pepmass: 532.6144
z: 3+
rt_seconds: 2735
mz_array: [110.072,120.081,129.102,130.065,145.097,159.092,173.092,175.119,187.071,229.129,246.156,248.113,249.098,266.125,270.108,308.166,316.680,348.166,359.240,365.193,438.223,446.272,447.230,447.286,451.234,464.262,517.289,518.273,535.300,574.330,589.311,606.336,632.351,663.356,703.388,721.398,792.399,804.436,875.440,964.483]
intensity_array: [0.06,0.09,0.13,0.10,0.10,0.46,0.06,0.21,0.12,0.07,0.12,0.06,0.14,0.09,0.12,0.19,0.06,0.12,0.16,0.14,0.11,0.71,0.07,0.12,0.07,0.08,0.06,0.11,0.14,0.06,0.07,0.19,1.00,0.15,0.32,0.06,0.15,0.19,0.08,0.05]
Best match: QHVVAAGETAWSIAR
ID confidence: 99%
Precursor error: -0.1 ppm
Intensity explained: 88%
Backbone bonds with an ion: 13 of 14
From protein: Peptidase M23B (Pden_2729, A1B5L9)
Residues: 171-185
Observed mass: 1594.821 Da
Explained peaks:
m/z 110.072: H immonium
m/z 145.097: internal-TA-CO
m/z 159.092: W immonium
m/z 173.092: internal-TA
m/z 175.119: y1
m/z 187.071: internal-GE
m/z 229.129: y2-NH3
m/z 246.156: y2
m/z 248.113: b2-H2O
m/z 249.098: b2-NH3
m/z 266.125: b2
m/z 308.166: y5-NH3(2+)
m/z 316.680: y5(2+)
m/z 348.166: b3-NH3
m/z 359.240: y3
m/z 365.193: b3
m/z 438.223: b9-H2O(2+)
m/z 446.272: y4
m/z 447.230: b9(2+)
m/z 464.262: b4
m/z 517.289: b5-H2O
m/z 518.273: b5-NH3
m/z 535.300: b5
m/z 589.311: b6-NH3
m/z 606.336: b6
m/z 632.351: y5
m/z 663.356: b7
m/z 703.388: y6
m/z 792.399: b8
m/z 804.436: y7
m/z 875.440: b9-H2O
m/z 964.483: b10

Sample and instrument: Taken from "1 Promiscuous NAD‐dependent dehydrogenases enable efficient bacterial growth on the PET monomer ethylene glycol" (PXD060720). The sample was taken from Paracoccus denitrificans SD1. Sample details: material: cells. The proteins were cleaved with trypsin. Instrument: Orbitrap Exploris 480, HCD.